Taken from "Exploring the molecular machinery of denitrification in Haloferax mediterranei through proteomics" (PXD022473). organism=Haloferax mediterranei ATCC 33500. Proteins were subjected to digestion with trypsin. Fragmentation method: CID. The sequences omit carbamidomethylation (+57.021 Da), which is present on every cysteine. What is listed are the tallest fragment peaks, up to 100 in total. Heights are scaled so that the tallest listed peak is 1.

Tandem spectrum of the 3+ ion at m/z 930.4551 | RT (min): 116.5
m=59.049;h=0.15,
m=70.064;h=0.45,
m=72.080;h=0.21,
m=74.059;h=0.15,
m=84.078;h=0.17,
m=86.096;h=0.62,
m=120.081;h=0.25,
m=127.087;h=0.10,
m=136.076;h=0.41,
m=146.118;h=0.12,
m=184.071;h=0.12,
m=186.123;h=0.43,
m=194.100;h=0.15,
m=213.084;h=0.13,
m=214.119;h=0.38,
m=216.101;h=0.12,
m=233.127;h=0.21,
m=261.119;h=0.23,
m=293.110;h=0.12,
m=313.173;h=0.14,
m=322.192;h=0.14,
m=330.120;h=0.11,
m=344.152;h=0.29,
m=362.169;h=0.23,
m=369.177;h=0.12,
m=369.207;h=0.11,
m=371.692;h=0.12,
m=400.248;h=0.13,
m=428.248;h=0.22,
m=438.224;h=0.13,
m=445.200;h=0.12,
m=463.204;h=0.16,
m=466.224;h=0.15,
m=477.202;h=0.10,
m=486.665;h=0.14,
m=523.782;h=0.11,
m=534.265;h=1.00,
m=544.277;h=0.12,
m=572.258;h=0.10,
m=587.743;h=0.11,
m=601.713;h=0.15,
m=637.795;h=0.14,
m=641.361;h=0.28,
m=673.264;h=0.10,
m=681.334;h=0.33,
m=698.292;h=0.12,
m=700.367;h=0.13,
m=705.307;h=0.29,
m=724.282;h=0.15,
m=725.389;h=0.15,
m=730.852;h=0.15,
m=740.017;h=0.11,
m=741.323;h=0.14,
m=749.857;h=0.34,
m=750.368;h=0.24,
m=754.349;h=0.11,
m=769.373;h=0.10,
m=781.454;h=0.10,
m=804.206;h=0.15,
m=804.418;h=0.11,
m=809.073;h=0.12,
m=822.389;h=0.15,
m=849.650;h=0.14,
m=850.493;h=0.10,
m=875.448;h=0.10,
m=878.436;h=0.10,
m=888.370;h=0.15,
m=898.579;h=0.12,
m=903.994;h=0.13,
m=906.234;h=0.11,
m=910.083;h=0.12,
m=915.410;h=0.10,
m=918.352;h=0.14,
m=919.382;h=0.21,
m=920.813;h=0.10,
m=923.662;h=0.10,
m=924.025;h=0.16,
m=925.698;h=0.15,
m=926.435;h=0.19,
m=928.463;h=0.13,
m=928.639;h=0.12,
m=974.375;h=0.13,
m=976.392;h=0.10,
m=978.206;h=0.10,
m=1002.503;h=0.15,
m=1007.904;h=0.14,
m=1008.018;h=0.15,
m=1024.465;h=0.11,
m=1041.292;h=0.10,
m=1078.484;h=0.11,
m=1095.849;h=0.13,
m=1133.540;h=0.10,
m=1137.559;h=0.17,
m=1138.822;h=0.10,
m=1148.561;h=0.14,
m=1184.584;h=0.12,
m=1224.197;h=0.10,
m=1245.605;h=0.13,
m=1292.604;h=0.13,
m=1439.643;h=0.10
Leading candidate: NVSGGLIYAEESAPYTIDDLFPDFR (90%)
Molecular formula: C127H185N29O42; Calculated monoisotopic mass: 2788.3232 Da; Cleavages seen: 11 of 24; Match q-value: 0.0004; Species: Haloferax mediterranei; Neutral mass: 2788.343 Da
Peak identities: 70.06 (imm P), 72.08 (imm V), 74.06 (imm T), 86.10 (imm L/I), 120.08 (imm F), 136.08 (imm Y), 186.12 (a2), 214.12 (b2), 322.19 (y2), 362.17 (PYT internal), 534.27 (y4), 641.36 (b7), 681.33 (y5), 705.31 (PYTIDD internal), 749.86 (y12++), 804.42 (b8), 875.45 (b9), 1024.47 (y8), 1133.54 (b11), 1137.56 (y9)